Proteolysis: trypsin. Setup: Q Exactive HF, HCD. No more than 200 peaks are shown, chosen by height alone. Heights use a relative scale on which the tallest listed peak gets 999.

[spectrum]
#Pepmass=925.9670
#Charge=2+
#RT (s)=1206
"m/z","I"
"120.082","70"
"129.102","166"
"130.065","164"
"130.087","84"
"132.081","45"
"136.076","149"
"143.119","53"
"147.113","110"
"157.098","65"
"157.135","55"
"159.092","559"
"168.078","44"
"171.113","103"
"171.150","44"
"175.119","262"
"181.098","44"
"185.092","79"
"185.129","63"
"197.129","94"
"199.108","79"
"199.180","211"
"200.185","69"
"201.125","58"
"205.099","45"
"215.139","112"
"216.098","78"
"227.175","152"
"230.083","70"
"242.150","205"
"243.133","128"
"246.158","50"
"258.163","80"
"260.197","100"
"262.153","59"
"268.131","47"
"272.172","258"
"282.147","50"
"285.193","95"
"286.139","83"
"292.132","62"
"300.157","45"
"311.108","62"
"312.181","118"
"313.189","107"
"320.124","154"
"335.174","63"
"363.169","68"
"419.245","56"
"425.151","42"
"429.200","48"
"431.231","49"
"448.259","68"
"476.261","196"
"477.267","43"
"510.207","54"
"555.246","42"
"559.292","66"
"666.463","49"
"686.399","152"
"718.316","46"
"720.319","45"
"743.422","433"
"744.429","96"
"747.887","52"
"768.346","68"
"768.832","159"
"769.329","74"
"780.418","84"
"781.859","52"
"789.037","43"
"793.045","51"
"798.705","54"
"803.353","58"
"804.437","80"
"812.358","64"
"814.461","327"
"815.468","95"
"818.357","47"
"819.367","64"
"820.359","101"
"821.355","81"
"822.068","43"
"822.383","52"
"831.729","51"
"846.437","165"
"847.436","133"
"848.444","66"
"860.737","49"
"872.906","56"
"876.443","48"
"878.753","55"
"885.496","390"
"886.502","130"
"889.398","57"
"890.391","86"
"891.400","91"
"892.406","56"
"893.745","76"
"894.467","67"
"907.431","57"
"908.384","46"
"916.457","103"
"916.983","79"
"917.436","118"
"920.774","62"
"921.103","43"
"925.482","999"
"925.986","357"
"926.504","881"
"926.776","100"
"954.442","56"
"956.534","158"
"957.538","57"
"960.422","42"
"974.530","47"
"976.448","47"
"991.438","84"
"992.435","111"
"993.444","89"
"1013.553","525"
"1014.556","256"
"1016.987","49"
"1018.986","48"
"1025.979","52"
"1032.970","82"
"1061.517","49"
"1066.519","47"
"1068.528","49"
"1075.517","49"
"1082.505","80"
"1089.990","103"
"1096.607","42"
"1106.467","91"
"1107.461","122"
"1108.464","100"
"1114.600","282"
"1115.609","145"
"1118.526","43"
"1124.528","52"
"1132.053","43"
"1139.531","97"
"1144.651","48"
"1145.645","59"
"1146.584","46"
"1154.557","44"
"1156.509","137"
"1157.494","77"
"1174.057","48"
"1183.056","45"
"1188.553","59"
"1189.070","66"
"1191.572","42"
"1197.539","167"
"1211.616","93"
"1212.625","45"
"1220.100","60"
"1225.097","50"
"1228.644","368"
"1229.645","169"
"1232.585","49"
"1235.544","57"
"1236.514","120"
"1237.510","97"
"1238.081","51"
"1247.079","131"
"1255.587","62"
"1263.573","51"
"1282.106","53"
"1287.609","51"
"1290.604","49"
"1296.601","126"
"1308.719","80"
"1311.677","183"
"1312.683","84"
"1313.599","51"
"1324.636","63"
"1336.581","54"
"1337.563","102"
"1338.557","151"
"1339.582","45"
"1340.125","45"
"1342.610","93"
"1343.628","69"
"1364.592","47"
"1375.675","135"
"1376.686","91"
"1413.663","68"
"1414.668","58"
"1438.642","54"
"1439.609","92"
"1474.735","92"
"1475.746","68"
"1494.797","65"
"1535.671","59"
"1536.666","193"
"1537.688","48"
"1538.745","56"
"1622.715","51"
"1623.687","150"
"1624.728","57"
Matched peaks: 175.119 y1+, 272.172 y2+, 419.245 y3+, 476.261 y4+, 686.399 y6+, 743.422 y7+, 814.461 y8+, 885.496 y9+, 956.534 y10+, 1013.553 y11+, 1114.600 y12+, 1228.644 y13+, 1538.745 y15+, 185.129 b2+, 242.150 b3+, 313.189 b4+, 1375.675 b15+, 1211.616 y13-NH3+, 1311.677 y14-CH4SO+, 559.292 b6-CH4SO+, 820.359 b8-H2O+, 157.135 a2+, 285.193 a4+, 292.132 int(GAY), 363.169 int(AGAY), 425.151 int(YM[Oxidation]N), 120.082 imm. F, 136.076 imm. Y, 477.267 y4+ iso1, 744.429 y7+ iso1, 815.468 y8+ iso1, 886.502 y9+ iso1, 957.538 y10+ iso1, 1014.556 y11+ iso1, 1115.609 y12+ iso1, 1212.625 y13-NH3+ iso1, 1229.645 y13+ iso1, 1312.683 y14-CH4SO+ iso1, 1376.686 b15+ iso1
Best match: IAGAYM[Oxidation]NTGAAAGPLGFPR (0.99)
Error: +2.7 ppm
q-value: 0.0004
Precursor neutral mass: 1849.919 Da